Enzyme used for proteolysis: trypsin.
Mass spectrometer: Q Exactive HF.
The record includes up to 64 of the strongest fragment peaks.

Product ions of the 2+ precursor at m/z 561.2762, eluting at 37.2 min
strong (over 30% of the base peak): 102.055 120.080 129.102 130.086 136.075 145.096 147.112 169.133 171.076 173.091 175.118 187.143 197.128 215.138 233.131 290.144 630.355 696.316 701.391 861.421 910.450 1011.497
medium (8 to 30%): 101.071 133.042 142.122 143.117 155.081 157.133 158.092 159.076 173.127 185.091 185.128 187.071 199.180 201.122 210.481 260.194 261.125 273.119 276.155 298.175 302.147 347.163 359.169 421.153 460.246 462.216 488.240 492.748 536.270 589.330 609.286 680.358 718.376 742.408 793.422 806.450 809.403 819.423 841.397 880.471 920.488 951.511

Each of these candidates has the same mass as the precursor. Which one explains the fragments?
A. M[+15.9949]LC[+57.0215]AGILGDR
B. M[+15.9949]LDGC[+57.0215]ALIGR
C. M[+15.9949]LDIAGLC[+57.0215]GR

A. Count of matched b and y ions: 9 for A, 3 for B and 3 for C.

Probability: 99%
Ions assigned: 175.118 [y1+]; 290.144 [y2+]; 347.163 [y3+]; 460.246 [y4+]; 630.355 [y6+]; 701.391 [y7+]; 861.421 [y8+]; 261.125 [b2+]; 421.153 [b3+]; 158.092 [y1-NH3+]; 273.119 [y2-NH3+]; 197.128 [b2-CH4SO+]; 233.131 [a2+]; 133.042 [imm. C(cam)]